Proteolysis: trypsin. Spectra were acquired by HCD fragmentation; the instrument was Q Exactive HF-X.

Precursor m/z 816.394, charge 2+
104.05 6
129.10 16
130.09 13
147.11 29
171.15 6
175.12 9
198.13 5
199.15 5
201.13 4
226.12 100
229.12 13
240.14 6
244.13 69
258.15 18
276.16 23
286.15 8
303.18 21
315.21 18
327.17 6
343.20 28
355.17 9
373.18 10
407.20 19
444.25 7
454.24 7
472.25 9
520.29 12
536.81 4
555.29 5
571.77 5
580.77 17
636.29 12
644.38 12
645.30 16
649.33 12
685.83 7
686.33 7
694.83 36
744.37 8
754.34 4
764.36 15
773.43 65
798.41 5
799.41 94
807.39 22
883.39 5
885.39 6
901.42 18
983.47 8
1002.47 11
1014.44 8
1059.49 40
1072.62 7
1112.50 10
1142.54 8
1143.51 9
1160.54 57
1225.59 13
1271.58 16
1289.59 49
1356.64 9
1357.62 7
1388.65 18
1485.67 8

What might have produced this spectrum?
GSVVETGTHDELMEK - near certain

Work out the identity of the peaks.
imm. M: 104.05
y1-H2O: 129.10
y1-NH3: 130.09
y1: 147.11
int VV-CO: 171.15
int VV: 199.15
int VE-CO: 201.13
b3-H2O: 226.12
int VE: 229.12
b3: 244.13
y2-H2O: 258.15
y2: 276.16
a4: 315.21
b4: 343.20
y3: 407.20
a5: 444.25
b5-H2O: 454.24
b5: 472.25
y4: 520.29
b6-H2O: 555.29
y10-H2O++: 571.77
y10++: 580.77
y11-H2O++: 636.29
y11++: 645.30
y5: 649.33
y12-H2O++: 685.83
y12-H2O++ M+1: 686.33
y12++: 694.83
y13++: 744.37
y6: 764.36
parent-H2O++: 807.39
y7: 901.42
y8: 1002.47
y9: 1059.49
b11: 1112.50
y10-H2O: 1142.54
y10-NH3: 1143.51
y10: 1160.54
b12: 1225.59
y11-H2O: 1271.58
y11: 1289.59
b13: 1356.64
y12: 1388.65
b14: 1485.67

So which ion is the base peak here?
Peak m/z 226.12 -> b3-H2O: the first 3 residues (GSV), charge 1+ after loss of water.

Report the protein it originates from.
ABC transporter ATP-binding protein (RAK27_01380, A0AAW9JUH4, Carnobacterium maltaromaticum), residues 600 to 614.

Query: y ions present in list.
y1, y2, y3, y4, y5, y6, y7, y8, y9, y10, y11, y12 and y13.

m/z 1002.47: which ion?
What appears at m/z 1002.47 is y8, namely the last 8 residues (THDELMEK), charge 1+.